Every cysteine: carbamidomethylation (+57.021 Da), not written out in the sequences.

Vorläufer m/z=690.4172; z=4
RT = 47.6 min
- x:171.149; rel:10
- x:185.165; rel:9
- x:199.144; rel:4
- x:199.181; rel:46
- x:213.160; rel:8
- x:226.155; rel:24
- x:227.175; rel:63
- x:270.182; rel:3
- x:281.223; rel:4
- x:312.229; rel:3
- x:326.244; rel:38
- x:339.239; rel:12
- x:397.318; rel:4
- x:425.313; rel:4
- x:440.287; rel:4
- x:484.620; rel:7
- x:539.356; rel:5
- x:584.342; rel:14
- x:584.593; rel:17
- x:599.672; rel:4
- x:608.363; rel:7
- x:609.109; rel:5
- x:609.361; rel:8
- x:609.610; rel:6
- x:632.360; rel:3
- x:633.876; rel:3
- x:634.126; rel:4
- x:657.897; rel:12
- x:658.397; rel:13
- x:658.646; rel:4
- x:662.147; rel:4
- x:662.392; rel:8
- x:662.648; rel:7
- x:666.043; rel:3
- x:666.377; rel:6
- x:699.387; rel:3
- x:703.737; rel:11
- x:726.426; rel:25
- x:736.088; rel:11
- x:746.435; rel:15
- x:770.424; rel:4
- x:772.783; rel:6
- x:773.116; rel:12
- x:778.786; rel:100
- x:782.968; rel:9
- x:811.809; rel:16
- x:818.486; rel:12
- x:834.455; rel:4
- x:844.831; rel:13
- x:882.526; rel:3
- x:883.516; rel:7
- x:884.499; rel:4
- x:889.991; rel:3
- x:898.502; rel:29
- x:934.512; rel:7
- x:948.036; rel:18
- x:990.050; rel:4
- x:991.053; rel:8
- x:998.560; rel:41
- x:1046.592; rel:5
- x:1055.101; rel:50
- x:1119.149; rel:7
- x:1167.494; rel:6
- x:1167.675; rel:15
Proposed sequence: LLVVPKLTVCALHVTQTARERILK (confidence 99%)
Modified residues: only the fixed ones; Formula: C124H220N36O32S; Monoisotopic mass: 2757.6415 Da; Precursor error: -0.7 ppm; Bond coverage: 14 of 23; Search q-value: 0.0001; Species: Drosophila melanogaster; Neutral mass: 2757.640 Da; Order not fixed by the main ion series: T15-K24
Annotated peaks: 608.36 y10 2+; 657.90 y11 2+; 726.43 y12 2+; 484.62 y12 3+; 782.97 y13 2+; 818.49 y14 2+; 898.50 y15 2+; 948.04 y16 2+; 632.36 y16 3+; 998.56 y17 2+; 666.04 y17 3+; 1055.10 y18 2+; 703.74 y18 3+; 1119.15 y19 2+; 746.44 y19 3+; 1167.68 y20 2+; 778.79 y20 3+; 811.81 y21 3+; 609.11 y21 4+; 844.83 y22 3+; 633.88 y22 4+; 882.53 y23 3+; 662.15 y23 4+; 227.18 b2; 326.24 b3; 425.31 b4; 889.99 y15-NH3 2+; 990.05 y17-NH3 2+; 1046.59 y18-NH3 2+; 199.18 a2; 397.32 a4; 171.15 int VV-CO; 185.17 int LV-CO; 199.14 int VV; 213.16 int LV; 226.16 int PK; 312.23 int LVV; 339.24 int PKL; 440.29 int PKLT; 539.36 int PKLTV; 699.39 int PKLTVC; 609.36 y21 4+ 13C; 609.61 y21 4+ 13C2; 634.13 y22 4+ 13C; 658.40 y11 2+ 13C; 662.39 y23 4+ 13C; 662.65 y23 4+ 13C2; 666.38 y17 3+ 13C

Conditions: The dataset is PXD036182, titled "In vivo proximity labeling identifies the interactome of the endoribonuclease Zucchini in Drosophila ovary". In terms of species, the sample is from Drosophila melanogaster. Sample conditions: material: ovary; genotype: transgenic Zucchini-TurboID; treatment: bait: Zucchini-TurboID; extract: streptavidin-enriched biotinylated peptides. The protease used was trypsin. Spectra were acquired by HCD fragmentation; the instrument was Orbitrap Eclipse.